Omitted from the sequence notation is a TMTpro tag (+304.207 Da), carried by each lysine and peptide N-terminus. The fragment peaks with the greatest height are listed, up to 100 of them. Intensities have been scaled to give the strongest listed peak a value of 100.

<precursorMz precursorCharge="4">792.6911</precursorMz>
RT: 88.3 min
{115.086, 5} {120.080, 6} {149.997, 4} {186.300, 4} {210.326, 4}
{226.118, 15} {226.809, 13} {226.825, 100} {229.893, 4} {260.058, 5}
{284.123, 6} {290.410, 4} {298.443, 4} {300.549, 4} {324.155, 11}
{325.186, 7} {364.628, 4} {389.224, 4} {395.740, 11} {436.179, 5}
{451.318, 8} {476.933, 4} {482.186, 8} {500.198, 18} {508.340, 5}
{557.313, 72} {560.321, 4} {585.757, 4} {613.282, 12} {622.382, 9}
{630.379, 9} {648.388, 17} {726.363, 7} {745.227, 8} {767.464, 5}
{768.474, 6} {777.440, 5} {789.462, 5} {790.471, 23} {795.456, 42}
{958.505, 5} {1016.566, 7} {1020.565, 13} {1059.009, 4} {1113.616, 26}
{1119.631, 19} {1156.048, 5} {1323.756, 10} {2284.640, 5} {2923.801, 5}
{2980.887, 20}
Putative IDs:
#1 ELTFPQVPGETDIIPLPPEPANKG, probability 90%
Chemical formula: C133[13C]14H233N29[15N]4O43 | Share of listed intensity explained: 57% | Protein: Putative pirin-related protein (Bd1232, Q6MNL6) | Protein positions: 275-298 | Residues the ladder does not order: E1-T3, P5-Q6, P8-I14, P15-L16, P18-E19, P20-A21, K23-G24
Annotation:
immonium F	120.080
int(PQ)	226.118
int(PGE)	284.123
int(PPE)	324.155
int(PQV)	325.186
y5^2	395.740
int(PGETD)	500.198
y2	508.340
y8^2	557.313
int(PGETDI)	613.282
y3	622.382
b3-H2O	630.379
b3	648.388
a4	767.464
b4-H2O	777.440
y5	790.471
b4	795.456
y7	1016.566
b6	1020.565
y8	1113.616
b7	1119.631
y10	1323.756

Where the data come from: The sample was taken from Bdellovibrio bacteriovorus HD100. Recorded for this sample: strain: HD100 and K-12 MG1655; material: cell pellet; genotype: wild type; medium: Ca/HEPES buffer. The sample was digested using trypsin. The data come from Orbitrap Fusion Lumos.